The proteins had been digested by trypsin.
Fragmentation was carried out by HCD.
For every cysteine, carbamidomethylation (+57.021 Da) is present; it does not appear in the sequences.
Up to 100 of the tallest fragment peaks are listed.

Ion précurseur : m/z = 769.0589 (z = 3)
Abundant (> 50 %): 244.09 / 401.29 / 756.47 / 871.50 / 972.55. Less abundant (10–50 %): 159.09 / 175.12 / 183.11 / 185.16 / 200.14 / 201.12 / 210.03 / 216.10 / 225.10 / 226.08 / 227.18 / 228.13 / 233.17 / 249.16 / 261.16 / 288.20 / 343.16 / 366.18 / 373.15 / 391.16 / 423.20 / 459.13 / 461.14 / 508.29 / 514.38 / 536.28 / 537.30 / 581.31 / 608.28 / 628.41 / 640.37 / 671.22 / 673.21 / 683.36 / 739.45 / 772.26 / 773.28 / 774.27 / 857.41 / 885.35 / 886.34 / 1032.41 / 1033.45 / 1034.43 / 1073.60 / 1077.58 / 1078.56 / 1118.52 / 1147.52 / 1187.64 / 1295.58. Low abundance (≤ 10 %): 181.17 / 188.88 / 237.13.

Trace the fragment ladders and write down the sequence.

The precursor has m/z 769.0589 and charge 3+, which gives a neutral mass of 2304.155 Da.

y series, read from the C-terminus, starting from water plus a proton (19.018):
y1 175.12: +156.10 = R
y2 288.20: +113.08 = L/I
y3 401.29: +113.09 = L/I
y4 514.38: +113.09 = L/I
y5 628.41: +114.03 = N
y6 756.47: +128.06 = Q
y7 871.50: +115.03 = D
y8 972.55: +101.05 = T
y9 1073.60: +101.05 = T
y10 1187.64: +114.04 = N
Last y ion to MH+: 1117.52 = a stretch that the mass alone does not identify

b ions read from the N-terminal end; the starting point is a proton (1.007):
b 423.20: +422.19 = a stretch that the mass alone does not identify
b 536.28: +113.08 = L/I
b 683.36: +147.08 = F
b 857.41: +174.05 = a mass that would fit S + S
b 1118.52: +261.11 = a gap that fits F + N (order open)

So far the sequence reads {422.19}LF{174.05}{261.11}NTTDQNLLLR, with masses in place of the unread parts. L stands for leucine or isoleucine, which have the same mass.

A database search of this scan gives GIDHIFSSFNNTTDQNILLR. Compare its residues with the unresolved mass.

422.19 = GIDH (calculated 422.191)
174.05 = SS (calculated 174.064)
261.11 = FN (calculated 261.111)
Calculated mass 2304.150 Da; observed 2304.155 Da.

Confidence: 0.99
Peak identities: 175.12 = y1+ +R; 288.20 = y2+ +L; 401.29 = y3+ +L; 514.38 = y4+ +I; 628.41 = y5+ +N; 756.47 = y6+ +Q; 871.50 = y7+ +D; 972.55 = y8+ +T; 1073.60 = y9+ +T; 537.30 = y9++; 1187.64 = y10+ +N; 423.20 = b4+; 536.28 = b5+ +I; 683.36 = b6+ +F; 857.41 = b8+ +SS; 1118.52 = b10+ +FN; 739.45 = y6-NH3+; 608.28 = b11-NH3++; 508.29 = a5+; 200.14 = int(NI-CO); 216.10 = int(NT); 227.18 = int(IL); 228.13 = int(NI); 233.17 = int(IF-CO); 244.09 = int(DQ); 261.16 = int(IF); 366.18 = int(IDH)